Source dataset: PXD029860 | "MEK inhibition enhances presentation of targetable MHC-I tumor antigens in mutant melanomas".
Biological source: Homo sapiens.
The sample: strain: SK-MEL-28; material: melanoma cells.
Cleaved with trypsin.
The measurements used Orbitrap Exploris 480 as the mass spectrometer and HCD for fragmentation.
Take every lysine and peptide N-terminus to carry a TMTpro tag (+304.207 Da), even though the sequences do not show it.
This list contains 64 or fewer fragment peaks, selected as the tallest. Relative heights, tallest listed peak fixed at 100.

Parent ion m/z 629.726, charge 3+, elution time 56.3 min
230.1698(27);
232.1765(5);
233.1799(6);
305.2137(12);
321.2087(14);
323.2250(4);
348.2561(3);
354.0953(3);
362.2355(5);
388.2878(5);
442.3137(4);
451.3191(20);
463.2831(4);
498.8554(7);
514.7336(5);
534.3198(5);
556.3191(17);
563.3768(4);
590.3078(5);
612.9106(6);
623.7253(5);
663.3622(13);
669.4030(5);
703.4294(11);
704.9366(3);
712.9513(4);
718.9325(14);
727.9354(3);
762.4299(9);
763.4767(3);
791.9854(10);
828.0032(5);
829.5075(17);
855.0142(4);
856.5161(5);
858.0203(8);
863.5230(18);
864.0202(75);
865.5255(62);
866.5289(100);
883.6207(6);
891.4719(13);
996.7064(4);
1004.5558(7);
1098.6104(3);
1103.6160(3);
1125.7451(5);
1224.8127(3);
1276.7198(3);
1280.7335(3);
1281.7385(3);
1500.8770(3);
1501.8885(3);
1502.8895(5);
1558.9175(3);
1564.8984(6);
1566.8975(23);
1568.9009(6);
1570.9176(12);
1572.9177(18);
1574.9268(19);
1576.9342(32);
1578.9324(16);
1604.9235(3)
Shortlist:
- GTAEVELKK | confident
Molecular formula: C66[13C]21H150N14[15N]6O24; Monoisotopic mass: 1886.1658 Da; Intensity explained: 21%; Species: Homo sapiens; Peptide ends: one end was not made by the enzyme; Residues whose order the peaks leave open: none
Labelled peaks: y1 at 451.3191, b8 2+ at 718.9325, b6 at 891.4719, b4 at 663.3622, whole tag at 305.2137, b5 at 762.4299, b7 at 1004.5558, y3 2+ at 498.8554, y5 2+ at 612.9106, y2 at 883.6207, p-H2O 3+ at 623.7253, y4 at 1125.7451, b3 at 534.3198, b1 at 362.2355, y2 2+ at 442.3137, y7 2+ at 712.9513, y3 at 996.7064, y4 2+ at 563.3768, b2 at 463.2831, y8 2+ at 763.4767, y5 at 1224.8127